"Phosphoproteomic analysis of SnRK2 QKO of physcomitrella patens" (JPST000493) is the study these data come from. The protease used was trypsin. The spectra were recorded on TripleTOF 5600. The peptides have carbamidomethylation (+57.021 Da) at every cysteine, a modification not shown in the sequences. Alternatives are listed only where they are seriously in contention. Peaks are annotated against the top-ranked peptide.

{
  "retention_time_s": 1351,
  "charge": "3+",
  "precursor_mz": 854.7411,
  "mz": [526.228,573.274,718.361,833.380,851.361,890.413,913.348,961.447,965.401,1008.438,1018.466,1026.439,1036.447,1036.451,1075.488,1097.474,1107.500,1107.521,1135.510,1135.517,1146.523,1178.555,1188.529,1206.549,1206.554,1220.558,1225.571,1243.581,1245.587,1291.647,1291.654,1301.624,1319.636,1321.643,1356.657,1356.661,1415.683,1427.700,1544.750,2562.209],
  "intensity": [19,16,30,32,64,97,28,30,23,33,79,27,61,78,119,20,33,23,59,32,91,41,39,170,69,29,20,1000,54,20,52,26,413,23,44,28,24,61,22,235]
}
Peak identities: y6 = 718.361, y7 +D = 833.380, y8 +G = 890.413, y9 +A = 961.447, y10 +G = 1018.466, y11 +G = 1075.488, y12 +A = 1146.523, y13 +P = 1243.581, y14 +L = 1356.661, y15 +A = 1427.700, b7 = 573.274, b9 +YD = 851.361, b10 +N = 965.401, b11 +A = 1036.447, b12 +V = 1135.510, b13 +A = 1206.549, b14 +L = 1319.636, b17 +PAG = 1544.750, y13-H2O = 1225.571, b13-H2O = 1188.529, b14-H2O = 1301.624, b24-H2O++ = 1107.500, a12 = 1107.521, a13 = 1178.555, parent = 2562.209
Peptide call: GRGGSTGYDNAVALPAGGAGDEEELAK (confidence 0.99)
Calculated monoisotopic mass: 2561.1994 Da | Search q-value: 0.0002 | Precursor neutral mass: 2561.201 Da